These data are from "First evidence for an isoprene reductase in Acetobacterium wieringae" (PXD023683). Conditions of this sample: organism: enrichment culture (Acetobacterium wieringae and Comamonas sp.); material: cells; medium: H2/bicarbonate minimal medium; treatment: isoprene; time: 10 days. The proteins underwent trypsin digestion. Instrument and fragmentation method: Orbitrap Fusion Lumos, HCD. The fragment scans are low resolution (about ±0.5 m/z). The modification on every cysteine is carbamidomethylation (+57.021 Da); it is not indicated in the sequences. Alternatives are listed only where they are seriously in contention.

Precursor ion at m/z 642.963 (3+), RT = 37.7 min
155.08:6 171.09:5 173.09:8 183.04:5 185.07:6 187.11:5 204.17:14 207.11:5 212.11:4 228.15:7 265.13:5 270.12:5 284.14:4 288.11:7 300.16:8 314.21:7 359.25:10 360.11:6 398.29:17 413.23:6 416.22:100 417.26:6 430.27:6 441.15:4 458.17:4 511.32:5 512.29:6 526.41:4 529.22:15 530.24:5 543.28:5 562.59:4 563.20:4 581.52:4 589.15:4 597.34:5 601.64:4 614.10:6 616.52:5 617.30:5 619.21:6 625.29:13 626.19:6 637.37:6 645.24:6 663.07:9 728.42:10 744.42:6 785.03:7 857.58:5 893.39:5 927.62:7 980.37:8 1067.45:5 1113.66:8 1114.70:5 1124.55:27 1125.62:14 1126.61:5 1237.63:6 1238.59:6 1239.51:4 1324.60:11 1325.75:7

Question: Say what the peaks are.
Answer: 155.08 b2-H2O; 173.09 b2; 212.11 b3-H2O; 359.25 b4; 617.30 y5; 663.07 y12++; 728.42 y13++; 785.03 y14++; 893.39 y7; 980.37 y8; 1067.45 y9; 1124.55 y10; 1125.62 y10 13C; 1237.63 y11; 1238.59 y11 13C; 1324.60 y12; 1325.75 y12 13C

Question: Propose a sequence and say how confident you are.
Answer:
#1 ATGEIMSIGSSFEHAMMK - 0.99